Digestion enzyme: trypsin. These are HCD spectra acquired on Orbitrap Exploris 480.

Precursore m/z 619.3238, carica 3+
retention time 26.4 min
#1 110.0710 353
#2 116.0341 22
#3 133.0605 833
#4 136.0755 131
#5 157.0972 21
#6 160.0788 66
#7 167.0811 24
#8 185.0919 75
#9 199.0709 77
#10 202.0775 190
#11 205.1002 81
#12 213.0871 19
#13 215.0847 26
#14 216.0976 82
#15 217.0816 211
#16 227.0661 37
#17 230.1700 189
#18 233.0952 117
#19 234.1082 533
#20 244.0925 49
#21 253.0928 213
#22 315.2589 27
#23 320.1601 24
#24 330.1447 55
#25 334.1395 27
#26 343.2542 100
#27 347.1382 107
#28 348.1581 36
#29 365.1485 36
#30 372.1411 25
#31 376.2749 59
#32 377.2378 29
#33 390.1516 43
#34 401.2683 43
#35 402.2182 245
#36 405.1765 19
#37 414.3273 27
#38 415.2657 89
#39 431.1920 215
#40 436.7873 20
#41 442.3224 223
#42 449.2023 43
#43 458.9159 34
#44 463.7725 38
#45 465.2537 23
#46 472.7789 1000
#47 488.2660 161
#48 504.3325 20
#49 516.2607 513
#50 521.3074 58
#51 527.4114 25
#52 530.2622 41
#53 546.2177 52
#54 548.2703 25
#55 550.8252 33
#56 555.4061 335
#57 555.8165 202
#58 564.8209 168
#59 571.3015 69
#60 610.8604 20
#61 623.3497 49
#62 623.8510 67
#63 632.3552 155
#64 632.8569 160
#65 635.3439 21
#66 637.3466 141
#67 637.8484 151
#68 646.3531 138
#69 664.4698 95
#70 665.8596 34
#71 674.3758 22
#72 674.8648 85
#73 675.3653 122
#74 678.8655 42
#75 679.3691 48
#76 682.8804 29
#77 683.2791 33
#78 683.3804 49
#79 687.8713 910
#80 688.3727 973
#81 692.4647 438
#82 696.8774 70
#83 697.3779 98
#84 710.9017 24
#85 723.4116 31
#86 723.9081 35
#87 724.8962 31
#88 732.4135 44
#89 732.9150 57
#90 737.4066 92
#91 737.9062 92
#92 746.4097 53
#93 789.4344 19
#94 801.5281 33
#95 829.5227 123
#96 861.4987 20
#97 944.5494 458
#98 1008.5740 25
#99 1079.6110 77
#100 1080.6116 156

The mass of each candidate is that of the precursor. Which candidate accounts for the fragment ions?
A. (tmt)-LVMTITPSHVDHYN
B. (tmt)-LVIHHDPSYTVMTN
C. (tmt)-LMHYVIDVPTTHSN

B
Matched b and y ions: 3 for A, 16 for B and 2 for C.

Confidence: 0.99
Annotation:
133.0605 → y1
234.1082 → y2
365.1485 → y3
343.2542 → b1
442.3224 → b2
555.4061 → b3
692.4647 → b4
829.5227 → b5
415.2657 → b5^2
944.5494 → b6
472.7789 → b6^2
521.3074 → b7^2
564.8209 → b8^2
646.3531 → b9^2
696.8774 → b10^2
746.4097 → b11^2
116.0341 → y1-17
216.0976 → y2-18
217.0816 → y2-17
347.1382 → y3-18
463.7725 → b6-18^2
555.8165 → b8-18^2
637.3466 → b9-18^2
687.8713 → b10-18^2
737.4066 → b11-18^2
315.2589 → a1
414.3273 → a2
527.4114 → a3
664.4698 → a4
801.5281 → a5
157.0972 → int. PS-28
167.0811 → int. PS-18
185.0919 → int. PS
205.1002 → int. MT-28
213.0871 → int. DP
215.0847 → int. MT-18
233.0952 → int. MT
253.0928 → int. HD
390.1516 → int. HHD
449.2023 → int. PSYT
548.2703 → int. PSYTV
110.0710 → H immonium
136.0755 → Y immonium
230.1700 → cleaved tag
637.8484 → b9-18^2 M+1
688.3727 → b10-18^2 M+1
697.3779 → b10^2 M+1
737.9062 → b11-18^2 M+1